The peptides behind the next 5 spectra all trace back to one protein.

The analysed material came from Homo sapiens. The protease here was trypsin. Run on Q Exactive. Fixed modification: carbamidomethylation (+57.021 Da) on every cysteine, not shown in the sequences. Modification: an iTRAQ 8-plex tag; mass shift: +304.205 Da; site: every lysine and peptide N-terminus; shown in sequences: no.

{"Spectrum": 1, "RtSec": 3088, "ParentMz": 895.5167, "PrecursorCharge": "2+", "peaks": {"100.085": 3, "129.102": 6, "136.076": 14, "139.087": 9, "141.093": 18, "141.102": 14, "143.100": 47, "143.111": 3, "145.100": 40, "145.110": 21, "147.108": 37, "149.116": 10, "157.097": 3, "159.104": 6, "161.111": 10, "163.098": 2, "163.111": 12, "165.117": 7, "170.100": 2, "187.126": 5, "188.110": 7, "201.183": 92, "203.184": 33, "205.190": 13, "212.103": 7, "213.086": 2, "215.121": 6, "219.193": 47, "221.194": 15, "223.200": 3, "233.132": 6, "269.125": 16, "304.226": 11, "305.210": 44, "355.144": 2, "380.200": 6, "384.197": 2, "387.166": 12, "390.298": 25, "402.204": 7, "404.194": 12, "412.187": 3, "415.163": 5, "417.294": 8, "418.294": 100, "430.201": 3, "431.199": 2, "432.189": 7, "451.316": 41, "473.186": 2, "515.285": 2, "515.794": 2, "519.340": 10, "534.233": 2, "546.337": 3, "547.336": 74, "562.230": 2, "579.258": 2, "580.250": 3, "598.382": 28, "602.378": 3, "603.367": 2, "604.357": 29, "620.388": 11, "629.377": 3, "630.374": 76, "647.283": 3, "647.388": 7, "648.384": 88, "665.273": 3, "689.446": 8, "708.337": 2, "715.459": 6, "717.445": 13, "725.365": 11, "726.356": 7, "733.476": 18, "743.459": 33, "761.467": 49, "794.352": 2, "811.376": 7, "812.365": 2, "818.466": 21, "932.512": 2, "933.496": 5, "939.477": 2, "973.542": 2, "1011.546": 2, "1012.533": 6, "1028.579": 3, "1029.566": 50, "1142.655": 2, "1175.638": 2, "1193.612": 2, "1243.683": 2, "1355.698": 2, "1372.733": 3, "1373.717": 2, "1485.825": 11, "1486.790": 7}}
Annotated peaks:
418.294	b_1
648.384	b_3
630.374	b_3-H2O
547.336	b_2
1029.566	y_6
761.467	b_4
305.210	intact tag
451.316	y_1
743.459	b_4-H2O
598.382	y_2
390.298	a_1
818.466	y_4
733.476	a_4
269.125	PNG internal
136.076	immonium Y
620.388	a_3
519.340	a_2
432.189	PNGY internal
212.103	PN internal
1012.533	y_6-NH3
1372.733	y_9
1142.655	y_7
1243.683	y_8
515.285	y_6 2+
932.512	y_5
1355.698	y_9-NH3
Assignment: IETIPNGYFK
Assignment confidence: confident, 99%

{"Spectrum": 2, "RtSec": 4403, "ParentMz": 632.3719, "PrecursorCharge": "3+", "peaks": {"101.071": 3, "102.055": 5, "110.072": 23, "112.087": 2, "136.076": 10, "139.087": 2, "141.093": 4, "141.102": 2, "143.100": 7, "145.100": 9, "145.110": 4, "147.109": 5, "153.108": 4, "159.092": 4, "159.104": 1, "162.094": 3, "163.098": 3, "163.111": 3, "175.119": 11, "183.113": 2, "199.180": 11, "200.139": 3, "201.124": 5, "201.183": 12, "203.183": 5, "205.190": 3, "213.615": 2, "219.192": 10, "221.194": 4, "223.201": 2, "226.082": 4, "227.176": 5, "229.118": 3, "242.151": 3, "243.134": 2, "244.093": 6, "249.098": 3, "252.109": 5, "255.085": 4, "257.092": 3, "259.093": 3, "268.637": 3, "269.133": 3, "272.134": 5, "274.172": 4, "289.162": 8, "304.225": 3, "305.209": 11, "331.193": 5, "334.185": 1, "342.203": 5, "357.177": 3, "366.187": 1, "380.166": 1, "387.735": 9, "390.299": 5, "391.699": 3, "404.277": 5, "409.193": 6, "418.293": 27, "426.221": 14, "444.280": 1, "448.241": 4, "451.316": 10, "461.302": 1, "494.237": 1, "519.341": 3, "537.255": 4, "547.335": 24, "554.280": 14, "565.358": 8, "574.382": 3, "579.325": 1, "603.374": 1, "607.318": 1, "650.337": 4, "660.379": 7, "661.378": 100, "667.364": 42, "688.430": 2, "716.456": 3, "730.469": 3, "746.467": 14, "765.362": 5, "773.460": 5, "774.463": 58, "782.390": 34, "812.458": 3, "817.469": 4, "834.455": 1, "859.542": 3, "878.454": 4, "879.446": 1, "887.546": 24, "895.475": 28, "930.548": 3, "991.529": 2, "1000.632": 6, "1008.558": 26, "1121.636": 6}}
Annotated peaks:
661.378	b_3
774.463	b_4
667.364	y_5
782.390	y_6
895.475	y_7
418.293	b_1
1008.558	y_8
547.335	b_2
887.546	b_5
110.072	immonium H
554.280	y_4
746.467	a_4
426.221	y_3
175.119	y_1
199.180	LL-CO internal
289.162	y_2
244.093	EN internal
1000.632	b_6
1121.636	y_9
409.193	y_3-NH3
227.176	LL internal
342.203	LLD internal
102.055	immonium E
765.362	y_6-NH3
252.109	HN internal
272.134	y_2-NH3
390.299	a_1
201.124	LD-CO internal
650.337	y_5-NH3
226.082	EN-H2O internal
537.255	y_4-NH3
448.241	y_7 2+
878.454	y_7-NH3
101.071	immonium Q
519.341	a_2
357.177	ENL internal
229.118	LD internal
391.699	y_6 2+
269.133	y_4-NH3 2+
242.151	LQ internal
213.615	y_3 2+
112.087	immonium R-NH3
991.529	y_8-NH3
334.185	y_5 2+
380.166	QHN internal
494.237	DLQH internal
Assignment: LENLLLLDLQHNR
Assignment confidence: confident, 99%

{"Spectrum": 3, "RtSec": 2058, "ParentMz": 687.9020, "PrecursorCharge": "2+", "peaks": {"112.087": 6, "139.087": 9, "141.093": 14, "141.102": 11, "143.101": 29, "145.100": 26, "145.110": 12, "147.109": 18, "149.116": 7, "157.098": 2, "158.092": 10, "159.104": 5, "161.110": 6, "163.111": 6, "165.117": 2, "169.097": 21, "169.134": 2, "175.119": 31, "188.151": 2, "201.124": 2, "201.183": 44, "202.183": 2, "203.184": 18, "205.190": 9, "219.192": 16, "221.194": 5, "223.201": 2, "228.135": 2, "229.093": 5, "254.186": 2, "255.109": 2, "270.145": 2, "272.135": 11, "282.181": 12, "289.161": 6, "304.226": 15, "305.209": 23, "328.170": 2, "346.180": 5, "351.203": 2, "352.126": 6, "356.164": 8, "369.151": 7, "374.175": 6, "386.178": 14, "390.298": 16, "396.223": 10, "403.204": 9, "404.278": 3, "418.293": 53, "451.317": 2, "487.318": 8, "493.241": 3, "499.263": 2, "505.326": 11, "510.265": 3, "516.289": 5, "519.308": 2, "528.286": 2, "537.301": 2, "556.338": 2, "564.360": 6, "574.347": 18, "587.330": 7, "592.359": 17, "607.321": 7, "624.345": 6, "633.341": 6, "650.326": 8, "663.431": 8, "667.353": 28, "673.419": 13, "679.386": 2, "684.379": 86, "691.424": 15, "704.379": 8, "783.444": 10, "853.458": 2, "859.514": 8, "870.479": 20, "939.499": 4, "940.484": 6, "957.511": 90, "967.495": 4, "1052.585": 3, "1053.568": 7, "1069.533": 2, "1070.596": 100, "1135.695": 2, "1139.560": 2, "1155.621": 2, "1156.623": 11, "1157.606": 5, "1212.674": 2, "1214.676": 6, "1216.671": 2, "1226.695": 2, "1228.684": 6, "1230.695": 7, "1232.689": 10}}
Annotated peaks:
957.511	y_9
684.379	y_6
418.293	b_1
175.119	y_1
667.353	y_6-NH3
169.097	PA internal
870.479	y_8
574.347	b_3-H2O
592.359	b_3
390.298	a_1
691.424	b_4
386.178	y_3-NH3
673.419	b_4-H2O
282.181	PAI internal
141.102	PA-CO internal
505.326	b_2
272.135	y_2-NH3
783.444	y_7
158.092	y_1-NH3
396.223	PAIN internal
403.204	y_3
487.318	b_2-H2O
663.431	a_4
859.514	b_6
587.330	y_5
940.484	y_9-NH3
289.161	y_2
112.087	immonium R-NH3
564.360	a_3
516.289	y_4
229.093	NN internal
939.499	y_9-H2O
510.265	PAINN internal
679.386	precursor-NH3 2+
228.135	IN internal
499.263	y_4-NH3
853.458	y_8-NH3
Assignment: ISSVPAINNR
Assignment confidence: confident, 99%

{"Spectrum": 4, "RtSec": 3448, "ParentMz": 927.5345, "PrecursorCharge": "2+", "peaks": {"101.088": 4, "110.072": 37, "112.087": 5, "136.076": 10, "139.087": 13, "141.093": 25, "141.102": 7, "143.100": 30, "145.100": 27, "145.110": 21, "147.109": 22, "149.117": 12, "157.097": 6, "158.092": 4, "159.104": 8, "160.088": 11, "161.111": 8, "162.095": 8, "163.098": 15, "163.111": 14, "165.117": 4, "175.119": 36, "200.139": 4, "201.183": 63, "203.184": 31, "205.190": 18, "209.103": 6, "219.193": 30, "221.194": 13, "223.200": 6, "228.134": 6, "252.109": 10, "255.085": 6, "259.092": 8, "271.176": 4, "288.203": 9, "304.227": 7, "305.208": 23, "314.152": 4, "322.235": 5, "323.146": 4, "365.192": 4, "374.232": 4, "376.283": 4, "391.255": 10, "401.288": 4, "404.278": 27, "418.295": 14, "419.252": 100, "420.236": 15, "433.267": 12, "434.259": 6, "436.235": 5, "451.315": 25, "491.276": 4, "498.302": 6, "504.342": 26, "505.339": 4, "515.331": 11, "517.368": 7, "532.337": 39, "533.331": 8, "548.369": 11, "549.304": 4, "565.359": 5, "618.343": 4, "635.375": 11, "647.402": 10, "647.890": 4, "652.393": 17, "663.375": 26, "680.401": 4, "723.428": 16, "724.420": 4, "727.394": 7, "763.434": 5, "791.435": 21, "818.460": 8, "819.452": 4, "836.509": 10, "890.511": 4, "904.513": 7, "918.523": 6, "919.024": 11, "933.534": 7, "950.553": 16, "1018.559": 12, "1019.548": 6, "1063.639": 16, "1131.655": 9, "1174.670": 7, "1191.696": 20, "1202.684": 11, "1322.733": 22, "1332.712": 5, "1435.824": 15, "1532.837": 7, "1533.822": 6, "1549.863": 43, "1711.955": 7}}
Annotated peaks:
419.252	b_1
1549.863	b_11-NH3
532.337	b_2
110.072	immonium H
175.119	y_1
504.342	a_2
663.375	b_3
1322.733	y_11
791.435	b_4
1191.696	y_10
652.393	y_5
950.553	y_8
1063.639	y_9
723.428	y_6
1435.824	y_12
1018.559	b_6
1202.684	b_8
919.024	precursor-NH3 2+
635.375	a_3
515.331	y_4
252.109	HN internal
836.509	y_7
391.255	a_1
288.203	y_2
1131.655	b_7
933.534	y_8-NH3
1174.670	y_10-NH3
727.394	b_10 2+
904.513	b_5
498.302	y_4-NH3
228.134	LN internal
918.523	precursor-H2O 2+
209.103	AH internal
112.087	immonium R-NH3
271.176	y_2-NH3
200.139	LN-CO internal
323.146	AHN internal
365.192	HNI internal
158.092	y_1-NH3
401.288	y_3
Assignment: NLMQLNLAHNILR
Assignment confidence: confident, 99%

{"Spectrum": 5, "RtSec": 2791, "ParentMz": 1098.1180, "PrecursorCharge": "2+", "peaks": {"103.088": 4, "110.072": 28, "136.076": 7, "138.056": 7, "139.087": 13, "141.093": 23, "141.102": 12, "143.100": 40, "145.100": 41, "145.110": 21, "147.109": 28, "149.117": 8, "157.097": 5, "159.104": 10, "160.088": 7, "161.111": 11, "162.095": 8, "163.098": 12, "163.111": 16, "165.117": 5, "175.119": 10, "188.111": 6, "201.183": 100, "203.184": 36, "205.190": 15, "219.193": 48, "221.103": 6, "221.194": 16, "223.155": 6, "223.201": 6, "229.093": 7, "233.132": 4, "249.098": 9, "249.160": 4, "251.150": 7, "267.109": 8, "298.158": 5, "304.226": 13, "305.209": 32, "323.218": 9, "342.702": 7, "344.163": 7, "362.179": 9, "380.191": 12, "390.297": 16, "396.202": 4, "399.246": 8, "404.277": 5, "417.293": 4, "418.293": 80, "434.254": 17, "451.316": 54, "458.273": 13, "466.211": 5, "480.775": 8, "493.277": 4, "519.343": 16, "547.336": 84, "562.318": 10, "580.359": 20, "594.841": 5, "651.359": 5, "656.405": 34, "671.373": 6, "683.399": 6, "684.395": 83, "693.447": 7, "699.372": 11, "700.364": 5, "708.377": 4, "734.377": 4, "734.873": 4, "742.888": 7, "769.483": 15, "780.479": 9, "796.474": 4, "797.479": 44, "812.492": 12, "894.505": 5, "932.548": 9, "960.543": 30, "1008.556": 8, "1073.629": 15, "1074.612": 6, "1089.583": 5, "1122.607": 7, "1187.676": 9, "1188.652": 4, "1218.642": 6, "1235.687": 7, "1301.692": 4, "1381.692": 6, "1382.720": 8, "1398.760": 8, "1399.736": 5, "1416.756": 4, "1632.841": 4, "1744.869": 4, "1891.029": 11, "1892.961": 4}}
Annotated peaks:
547.336	b_2
684.395	b_3
418.293	b_1
451.316	y_1
797.479	b_4
656.405	a_3
305.209	intact tag
960.543	b_5
110.072	immonium H
580.359	y_2
519.343	a_2
390.297	a_1
1073.629	b_6
769.483	a_4
380.191	EHL internal
699.372	b_9-H2O 2+
780.479	y_4
362.179	EHL-H2O internal
249.098	EH-H2O internal
1187.676	b_7
932.548	a_5
1398.760	y_9
1008.556	y_6
267.109	EH internal
1235.687	y_8
693.447	y_3
742.888	b_10-H2O 2+
1122.607	y_7
136.076	immonium Y
229.093	NN internal
251.150	HL internal
223.155	HL-CO internal
1218.642	y_8-NH3
894.505	y_5
1089.583	precursor-NH3 2+
651.359	b_8 2+
1301.692	b_8
708.377	b_9 2+
Assignment: LEHLYLNNNSIEK
Assignment confidence: confident, 99%

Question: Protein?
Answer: Prolargin (PRELP, P51888).

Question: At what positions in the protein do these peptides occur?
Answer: LENLLLLDLQHNR (194-206), NLMQLNLAHNILR (222-234), IETIPNGYFK (254-263), ISSVPAINNR (303-312), LEHLYLNNNSIEK (313-325).

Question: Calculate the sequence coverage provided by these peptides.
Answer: That is 59 of 382 residues, so 15%.